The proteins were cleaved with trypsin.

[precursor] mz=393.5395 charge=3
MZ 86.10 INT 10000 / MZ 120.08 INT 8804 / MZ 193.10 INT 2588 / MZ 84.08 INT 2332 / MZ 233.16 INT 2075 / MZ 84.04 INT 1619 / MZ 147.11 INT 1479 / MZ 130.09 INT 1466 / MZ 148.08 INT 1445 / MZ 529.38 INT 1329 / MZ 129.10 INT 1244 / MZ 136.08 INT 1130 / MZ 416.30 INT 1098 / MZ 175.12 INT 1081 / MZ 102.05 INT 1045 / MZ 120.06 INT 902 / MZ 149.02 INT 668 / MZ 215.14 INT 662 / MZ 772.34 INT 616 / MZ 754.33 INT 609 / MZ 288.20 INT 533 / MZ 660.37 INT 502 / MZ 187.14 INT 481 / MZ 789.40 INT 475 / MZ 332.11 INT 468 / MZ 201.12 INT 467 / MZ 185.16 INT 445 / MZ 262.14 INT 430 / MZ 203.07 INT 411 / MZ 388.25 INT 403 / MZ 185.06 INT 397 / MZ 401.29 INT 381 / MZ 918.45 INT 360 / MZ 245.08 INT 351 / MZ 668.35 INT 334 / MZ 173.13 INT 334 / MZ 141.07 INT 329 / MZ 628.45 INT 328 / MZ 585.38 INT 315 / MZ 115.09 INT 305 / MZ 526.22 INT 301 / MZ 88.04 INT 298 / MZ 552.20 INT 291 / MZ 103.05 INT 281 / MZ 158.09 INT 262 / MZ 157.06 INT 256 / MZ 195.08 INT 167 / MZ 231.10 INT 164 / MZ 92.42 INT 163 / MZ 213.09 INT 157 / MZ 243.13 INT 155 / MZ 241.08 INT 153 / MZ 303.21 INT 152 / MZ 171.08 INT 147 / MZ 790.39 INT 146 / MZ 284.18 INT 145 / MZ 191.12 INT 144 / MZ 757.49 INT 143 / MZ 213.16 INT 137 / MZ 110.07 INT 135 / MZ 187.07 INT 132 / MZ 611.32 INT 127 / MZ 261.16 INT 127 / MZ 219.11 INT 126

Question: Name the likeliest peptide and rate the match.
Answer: FIEEERIDK - near certain, 98%

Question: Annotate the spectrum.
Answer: 147.11 [y(1)] | 262.14 [y(2)] | 660.37 [y(5)] | 789.40 [y(6)] | 918.45 [y(7)] | 261.16 [b(2)] | 129.10 [y(1)-H2O] | 130.09 [y(1)-NH3] | 233.16 [a(2)] | 215.14 [internal IE-CO] | 243.13 [internal IE] | 84.04 [imm(E-H2O)] | 84.08 [imm(K-NH3)] | 86.10 [imm(L/I)] | 88.04 [imm(D)] | 102.05 [imm(E)] | 120.08 [imm(F)]